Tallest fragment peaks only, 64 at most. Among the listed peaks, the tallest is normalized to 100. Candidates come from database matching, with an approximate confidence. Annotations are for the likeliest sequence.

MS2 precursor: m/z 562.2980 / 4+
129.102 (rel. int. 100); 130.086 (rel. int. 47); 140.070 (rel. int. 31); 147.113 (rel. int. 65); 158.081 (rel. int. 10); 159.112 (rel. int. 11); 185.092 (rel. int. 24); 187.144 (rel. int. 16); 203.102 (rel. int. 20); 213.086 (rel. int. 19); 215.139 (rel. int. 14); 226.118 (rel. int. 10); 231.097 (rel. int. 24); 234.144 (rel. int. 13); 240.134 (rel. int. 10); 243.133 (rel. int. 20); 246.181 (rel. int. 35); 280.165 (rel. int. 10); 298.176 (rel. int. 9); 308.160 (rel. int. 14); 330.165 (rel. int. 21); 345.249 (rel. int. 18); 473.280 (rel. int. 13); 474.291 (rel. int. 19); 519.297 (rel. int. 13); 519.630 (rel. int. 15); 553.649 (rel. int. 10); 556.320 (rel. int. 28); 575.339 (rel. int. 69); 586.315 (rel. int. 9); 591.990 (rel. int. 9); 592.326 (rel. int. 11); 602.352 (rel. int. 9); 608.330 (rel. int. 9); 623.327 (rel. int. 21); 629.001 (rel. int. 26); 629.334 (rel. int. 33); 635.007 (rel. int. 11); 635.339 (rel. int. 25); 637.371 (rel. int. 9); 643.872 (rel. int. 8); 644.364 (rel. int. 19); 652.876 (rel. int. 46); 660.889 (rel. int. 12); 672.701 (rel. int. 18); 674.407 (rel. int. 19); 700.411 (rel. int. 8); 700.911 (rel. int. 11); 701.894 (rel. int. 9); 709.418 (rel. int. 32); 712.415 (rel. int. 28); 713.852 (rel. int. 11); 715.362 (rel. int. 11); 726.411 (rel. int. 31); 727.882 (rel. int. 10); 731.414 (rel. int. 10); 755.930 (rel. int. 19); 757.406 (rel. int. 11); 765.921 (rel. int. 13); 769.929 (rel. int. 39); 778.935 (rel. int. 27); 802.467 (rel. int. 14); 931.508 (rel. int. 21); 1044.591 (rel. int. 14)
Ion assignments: 129.10 (y1-H2O), 130.09 (y1-NH3), 147.11 (y1), 203.10 (a2), 213.09 (b2-H2O), 231.10 (b2), 246.18 (y2), 330.17 (int VTE), 345.25 (y3), 474.29 (y4), 553.65 (y14+++), 575.34 (y5), 591.99 (y15+++), 592.33 (y15+++ isotope), 635.01 (y16+++), 635.34 (y16+++ isotope), 637.37 (y11++), 672.70 (y17+++), 674.41 (y6), 701.89 (y12++), 713.85 (b12-H2O++), 757.41 (y13-NH3++), 765.92 (y13++), 802.47 (y7), 931.51 (y8), 1044.59 (y9)
Peptide: ETIEDKQETKIEQVTEVVK
Assignment confidence: 0.99
Mods: none
Intensity explained: 49%
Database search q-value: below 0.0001
Protein: Uncharacterized abhydrolase domain-containing protein DDB_G0269086-like (LOC113499605, A0A7E5W617)
Position in protein: 443-461
Taxon: Trichoplusia ni
Observed mass: 2245.163 Da
Order not shown by the fragments: E1-T2, T9-K10

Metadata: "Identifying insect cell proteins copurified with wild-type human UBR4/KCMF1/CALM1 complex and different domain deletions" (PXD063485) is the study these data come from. Sample species: Trichoplusia ni. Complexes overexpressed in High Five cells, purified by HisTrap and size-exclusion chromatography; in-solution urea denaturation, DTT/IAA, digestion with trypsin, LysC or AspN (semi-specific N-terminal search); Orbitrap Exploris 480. Sample details: strain: High Five cells; material: purified recombinant human UBR4/KCMF1/CALM1 complex with copurified insect proteins; extract: HisTrap affinity and size-exclusion purification. Proteins were subjected to digestion with trypsin. Data were collected with HCD fragmentation on Orbitrap Exploris 480.